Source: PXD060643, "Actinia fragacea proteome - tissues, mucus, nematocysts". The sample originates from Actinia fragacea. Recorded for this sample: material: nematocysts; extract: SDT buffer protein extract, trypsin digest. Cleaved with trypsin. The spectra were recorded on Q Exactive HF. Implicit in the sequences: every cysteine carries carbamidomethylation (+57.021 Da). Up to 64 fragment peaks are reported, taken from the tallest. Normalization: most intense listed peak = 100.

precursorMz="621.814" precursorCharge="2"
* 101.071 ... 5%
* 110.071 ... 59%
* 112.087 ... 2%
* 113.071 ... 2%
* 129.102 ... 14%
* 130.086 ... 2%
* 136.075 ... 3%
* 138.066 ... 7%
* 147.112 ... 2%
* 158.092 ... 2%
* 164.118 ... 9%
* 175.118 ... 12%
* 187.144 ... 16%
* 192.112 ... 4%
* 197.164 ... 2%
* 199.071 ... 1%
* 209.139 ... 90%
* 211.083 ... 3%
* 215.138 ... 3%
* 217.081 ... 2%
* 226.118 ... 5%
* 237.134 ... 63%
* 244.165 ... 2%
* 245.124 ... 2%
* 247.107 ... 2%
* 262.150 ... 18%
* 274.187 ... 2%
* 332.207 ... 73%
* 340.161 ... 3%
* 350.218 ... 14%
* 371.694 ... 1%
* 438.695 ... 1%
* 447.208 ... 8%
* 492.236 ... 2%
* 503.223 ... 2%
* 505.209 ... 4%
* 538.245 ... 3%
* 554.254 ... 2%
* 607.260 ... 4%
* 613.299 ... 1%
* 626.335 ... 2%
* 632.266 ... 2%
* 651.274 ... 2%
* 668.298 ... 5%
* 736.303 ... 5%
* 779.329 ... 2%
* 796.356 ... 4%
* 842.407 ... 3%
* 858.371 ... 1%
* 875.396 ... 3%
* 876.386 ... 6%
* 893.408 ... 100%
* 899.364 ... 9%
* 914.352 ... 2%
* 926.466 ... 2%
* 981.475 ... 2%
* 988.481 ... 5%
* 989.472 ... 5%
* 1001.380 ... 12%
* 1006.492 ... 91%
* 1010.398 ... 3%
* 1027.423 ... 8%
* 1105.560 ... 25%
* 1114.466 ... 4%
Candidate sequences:
#1 HVLPQNYESR, probability 0.99
Mods: none | Explained intensity: 82% | Bond coverage: 8 of 9 | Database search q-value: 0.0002 | Source protein: Gelsolin-like protein 1 (LOC116300248, A0A6P8IA26) | Observed mass: 1241.613 Da
Identified fragments: imm. Q = 101.07, imm. H = 110.07, imm. R-17 = 112.09, imm. Y = 136.08, y1-17 = 158.09, y1 = 175.12, internal-ES-18 = 199.07, a2 = 209.14, internal-ES = 217.08, internal-PQ = 226.12, b2 = 237.13, y2-17 = 245.12, y2 = 262.15, b3-18 = 332.21, internal-PQN = 340.16, b3 = 350.22, y7-17^2 = 438.70, y7^2 = 447.21, internal-PQNY = 503.22, y4 = 554.25, p-17^2 = 613.30, internal-PQNYE = 632.27, y5-17 = 651.27, y5 = 668.30, y6-17 = 779.33, y6 = 796.36, y7-18 = 875.40, y7-17 = 876.39, y7 = 893.41, b8 = 981.48, y8-18 = 988.48, y8-17 = 989.47, y8 = 1006.49, y9 = 1105.56